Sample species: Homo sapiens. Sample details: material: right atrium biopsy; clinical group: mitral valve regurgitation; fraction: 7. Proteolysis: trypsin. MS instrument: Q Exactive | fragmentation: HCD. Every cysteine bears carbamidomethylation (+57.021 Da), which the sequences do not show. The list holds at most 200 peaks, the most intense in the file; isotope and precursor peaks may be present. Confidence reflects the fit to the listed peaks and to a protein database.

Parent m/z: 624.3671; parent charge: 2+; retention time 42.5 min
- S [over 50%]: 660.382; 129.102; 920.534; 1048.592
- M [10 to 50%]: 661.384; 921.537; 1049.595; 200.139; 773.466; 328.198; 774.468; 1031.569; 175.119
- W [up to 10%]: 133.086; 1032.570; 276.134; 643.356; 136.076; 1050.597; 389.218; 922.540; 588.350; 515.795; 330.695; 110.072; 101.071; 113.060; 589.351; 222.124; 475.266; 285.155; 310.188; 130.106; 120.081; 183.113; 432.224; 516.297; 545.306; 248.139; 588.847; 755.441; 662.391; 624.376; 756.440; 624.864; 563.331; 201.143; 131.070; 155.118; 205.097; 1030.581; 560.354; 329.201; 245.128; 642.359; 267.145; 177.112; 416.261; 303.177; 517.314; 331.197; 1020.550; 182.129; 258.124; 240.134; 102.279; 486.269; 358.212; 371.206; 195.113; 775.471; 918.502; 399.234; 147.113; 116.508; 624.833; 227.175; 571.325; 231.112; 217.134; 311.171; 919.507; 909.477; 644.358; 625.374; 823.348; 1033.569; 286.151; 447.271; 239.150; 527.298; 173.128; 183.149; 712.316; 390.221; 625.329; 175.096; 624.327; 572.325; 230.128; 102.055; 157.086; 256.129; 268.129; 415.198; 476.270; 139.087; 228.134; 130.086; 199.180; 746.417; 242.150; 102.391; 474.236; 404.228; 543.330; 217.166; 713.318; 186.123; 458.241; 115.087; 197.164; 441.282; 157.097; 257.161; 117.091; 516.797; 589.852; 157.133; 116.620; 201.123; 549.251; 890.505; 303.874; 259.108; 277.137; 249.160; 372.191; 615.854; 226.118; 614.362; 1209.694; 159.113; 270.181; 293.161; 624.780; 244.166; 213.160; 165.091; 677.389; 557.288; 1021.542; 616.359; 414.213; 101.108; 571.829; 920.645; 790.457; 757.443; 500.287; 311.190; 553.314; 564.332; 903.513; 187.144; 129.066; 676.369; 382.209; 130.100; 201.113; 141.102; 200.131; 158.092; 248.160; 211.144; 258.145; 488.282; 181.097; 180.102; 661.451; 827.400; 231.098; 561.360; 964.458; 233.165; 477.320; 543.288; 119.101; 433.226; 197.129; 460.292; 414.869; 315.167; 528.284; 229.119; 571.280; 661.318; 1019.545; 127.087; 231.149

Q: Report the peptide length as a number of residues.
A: Number of residues: 10.

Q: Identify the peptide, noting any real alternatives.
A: AKQFLPFLQR (prob. 99%)

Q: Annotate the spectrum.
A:
- y1, 175.119
- y2, 303.177
- y3, 416.261
- y4, 563.331
- y5, 660.382
- y5++, 330.695
- y6, 773.466
- y7, 920.534
- y8, 1048.592
- b2, 200.139
- b3, 328.198
- b4, 475.266
- b5, 588.350
- y1-NH3, 158.092
- y2-NH3, 286.151
- y3-NH3, 399.234
- y5-NH3, 643.356
- y7-NH3, 903.513
- y8-NH3, 1031.569
- b2-H2O, 182.129
- b2-NH3, 183.113
- b3-H2O, 310.188
- b3-NH3, 311.171
- b4-NH3, 458.241
- b5-NH3, 571.325
- a4, 447.271
- a5, 560.354
- precursor-NH3++, 615.854
- LP-CO internal, 183.149
- LP internal, 211.144
- PF-CO internal, 217.134
- LQ internal, 242.150
- PF internal, 245.128
- QF-CO internal, 248.139
- KQ internal, 257.161
- QF internal, 276.134
- FLP internal, 358.212
- QFL internal, 389.218
- KQF internal, 404.228
- QFLP internal, 486.269
- KQFL internal, 517.314
- Imm-Q, 101.071
- Imm-K, 101.108
- Imm-F, 120.081
- b2 M+1, 201.143
- QF internal M+1, 277.137
- b3-H2O M+1, 311.190
- b3 M+1, 329.201
- y5++ M+1, 331.197
- QFL internal M+1, 390.221
- b4 M+1, 476.270
- a5 M+1, 561.360
- y4 M+1, 564.332
- b5-NH3 M+1, 572.325
- b5 M+1, 589.351
- precursor-NH3++ M+1, 616.359
- y5-NH3 M+1, 644.358
- y5 M+1, 661.384
- y5 M+2, 662.391
- y6 M+1, 774.468
- y6 M+2, 775.471
- y7 M+1, 921.537
- y7 M+2, 922.540
- y8-NH3 M+1, 1032.570
- y8-NH3 M+2, 1033.569
- y8 M+1, 1049.595
- y8 M+2, 1050.597

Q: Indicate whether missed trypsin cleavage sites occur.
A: 1 missed: after K2.

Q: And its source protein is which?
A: Staphylococcal nuclease domain-containing protein 1 (SND1, Q7KZF4), residues 514 to 523.

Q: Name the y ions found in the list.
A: y1, y2, y3, y4, y5, y6, y7 and y8.